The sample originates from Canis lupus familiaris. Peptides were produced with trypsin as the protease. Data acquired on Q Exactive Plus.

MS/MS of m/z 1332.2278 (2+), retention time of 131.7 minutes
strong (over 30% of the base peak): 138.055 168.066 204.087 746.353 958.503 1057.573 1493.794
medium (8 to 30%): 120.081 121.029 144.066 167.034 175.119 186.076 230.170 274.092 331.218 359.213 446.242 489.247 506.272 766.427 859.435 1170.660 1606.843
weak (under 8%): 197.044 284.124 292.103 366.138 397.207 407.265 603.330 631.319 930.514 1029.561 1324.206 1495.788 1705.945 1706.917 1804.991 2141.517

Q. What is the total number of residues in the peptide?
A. 22 residues in total.

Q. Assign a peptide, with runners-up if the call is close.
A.
#1 [TMT6plex]-ESGQDLVVLPLTITSDFIPSFR: confident

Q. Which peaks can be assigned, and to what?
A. imm(F) (120.081) | y1+ (175.119) | cleaved tag (230.170) | a1+ (331.218) | b1+ (359.213) | b2+ (446.242) | y4-NH3+ (489.247) | y4+ (506.272) | a4+ (603.330) | b4+ (631.319) | b5+ (746.353) | y6+ (766.427) | b6+ (859.435) | a7+ (930.514) | b7+ (958.503) | b8+ (1057.573) | b9+ (1170.660) | y13+ (1493.794) | y15+ (1705.945) | y16+ (1804.991)

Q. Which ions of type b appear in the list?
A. b1, b2, b4, b5, b6, b7, b8 and b9.

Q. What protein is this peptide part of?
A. Complement C3 (C3, A0A8C0NYP3), residues 557 to 578.